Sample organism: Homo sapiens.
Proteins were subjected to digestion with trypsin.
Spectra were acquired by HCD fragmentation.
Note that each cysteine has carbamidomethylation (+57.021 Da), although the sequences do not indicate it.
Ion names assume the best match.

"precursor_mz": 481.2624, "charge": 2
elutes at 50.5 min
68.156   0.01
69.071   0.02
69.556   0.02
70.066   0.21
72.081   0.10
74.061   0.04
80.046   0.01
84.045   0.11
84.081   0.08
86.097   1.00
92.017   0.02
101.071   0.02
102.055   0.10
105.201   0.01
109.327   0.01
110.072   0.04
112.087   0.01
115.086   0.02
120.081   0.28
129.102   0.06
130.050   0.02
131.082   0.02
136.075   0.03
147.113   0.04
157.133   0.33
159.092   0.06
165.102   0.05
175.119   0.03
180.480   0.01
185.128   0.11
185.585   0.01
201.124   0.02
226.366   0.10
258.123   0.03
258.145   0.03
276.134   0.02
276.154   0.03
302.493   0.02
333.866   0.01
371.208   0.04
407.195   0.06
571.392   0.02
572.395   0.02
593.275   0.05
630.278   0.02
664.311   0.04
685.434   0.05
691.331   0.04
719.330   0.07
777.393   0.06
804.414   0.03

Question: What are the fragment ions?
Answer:
mz,ion
147.113,y1 +K
276.154,y2 +E
407.195,y3 +M
593.275,y4 +W
664.311,y5 +A
777.393,y6 +I
185.128,b2 +AI
129.102,y1-H2O
258.145,y2-H2O
157.133,a2
258.123,internal AW
371.208,internal IAW
84.045,immonium E-H2O
84.081,immonium K-NH3
86.097,immonium L/I
102.055,immonium E
159.092,immonium W

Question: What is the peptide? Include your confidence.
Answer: AIIAWMEK, probability 0.99

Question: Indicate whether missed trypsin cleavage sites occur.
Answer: No missed sites.

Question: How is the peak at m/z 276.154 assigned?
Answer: What appears at m/z 276.154 is y2, namely the last 2 residues (EK), charge 1+.

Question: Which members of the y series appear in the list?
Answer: y1, y2, y3, y4, y5 and y6.